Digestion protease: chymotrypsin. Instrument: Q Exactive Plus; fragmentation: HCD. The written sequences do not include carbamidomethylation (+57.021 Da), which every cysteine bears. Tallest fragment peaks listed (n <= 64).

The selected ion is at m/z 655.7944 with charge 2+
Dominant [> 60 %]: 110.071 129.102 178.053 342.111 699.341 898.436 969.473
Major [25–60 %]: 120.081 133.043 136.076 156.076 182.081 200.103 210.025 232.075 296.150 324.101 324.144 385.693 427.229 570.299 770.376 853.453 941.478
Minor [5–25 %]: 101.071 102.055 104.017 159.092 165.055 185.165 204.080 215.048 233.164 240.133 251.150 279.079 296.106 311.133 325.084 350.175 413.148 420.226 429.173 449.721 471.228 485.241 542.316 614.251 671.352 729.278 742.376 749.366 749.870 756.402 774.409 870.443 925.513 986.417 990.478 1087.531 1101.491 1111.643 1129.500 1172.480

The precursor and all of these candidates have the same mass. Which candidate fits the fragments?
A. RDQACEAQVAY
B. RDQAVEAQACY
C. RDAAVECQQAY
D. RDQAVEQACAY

B; RDQAVEAQACY. Matched b and y ion counts: 3 for A, 14 for B, 2 for C and 9 for D.

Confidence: almost certain
Marked peaks: 101.071 [immonium Q]; 102.055 [immonium E]; 133.043 [immonium C(cam)]; 136.076 [immonium Y]; 182.081 [y1]; 324.101 [y2-H2O]; 342.111 [y2]; 350.175 [b6^2]; 385.693 [b7^2]; 413.148 [y3]; 449.721 [b8^2]; 471.228 [b4]; 485.241 [b9^2]; 570.299 [b5]; 699.341 [b6]; 770.376 [b7]; 870.443 [a8]; 898.436 [b8]; 941.478 [a9]; 969.473 [b9]; 1129.500 [b10]